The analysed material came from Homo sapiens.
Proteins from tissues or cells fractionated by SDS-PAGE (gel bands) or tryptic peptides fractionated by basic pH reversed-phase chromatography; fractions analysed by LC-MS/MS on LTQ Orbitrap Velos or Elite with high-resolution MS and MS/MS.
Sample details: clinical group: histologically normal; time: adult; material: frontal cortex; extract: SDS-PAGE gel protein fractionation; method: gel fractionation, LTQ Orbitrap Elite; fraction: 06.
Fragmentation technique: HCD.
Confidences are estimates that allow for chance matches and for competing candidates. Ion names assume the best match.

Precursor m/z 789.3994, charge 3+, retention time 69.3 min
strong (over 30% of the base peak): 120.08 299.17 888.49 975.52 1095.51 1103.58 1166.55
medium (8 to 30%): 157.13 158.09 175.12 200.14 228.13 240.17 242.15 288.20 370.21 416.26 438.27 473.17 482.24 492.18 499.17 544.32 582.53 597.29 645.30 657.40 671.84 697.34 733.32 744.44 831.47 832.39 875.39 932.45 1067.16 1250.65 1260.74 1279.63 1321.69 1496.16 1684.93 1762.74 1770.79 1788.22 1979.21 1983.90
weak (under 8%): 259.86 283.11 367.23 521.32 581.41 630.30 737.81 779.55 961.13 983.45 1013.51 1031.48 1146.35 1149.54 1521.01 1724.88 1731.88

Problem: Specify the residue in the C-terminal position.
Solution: Arginine (R).

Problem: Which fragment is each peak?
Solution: {"y10": 975.52, "imm(F)": 120.08, "int. IQG": 299.17, "y11": 1103.58, "y9": 888.49, "b2": 242.15, "y5": 544.32, "y4": 416.26, "y1": 175.12, "y12": 1250.65, "y1-NH3": 158.09, "y7": 744.44, "int. TQM(ox)D": 492.18, "b6": 733.32, "b7": 832.39, "y6": 657.40, "y2": 288.20, "y8": 831.47, "y13": 1321.69, "int. IQGA": 370.21, "y17-NH3": 1731.88}

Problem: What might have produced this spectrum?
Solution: IQTQM(ox)DVVNAFQSGSSIQGALR
Assignment confidence: high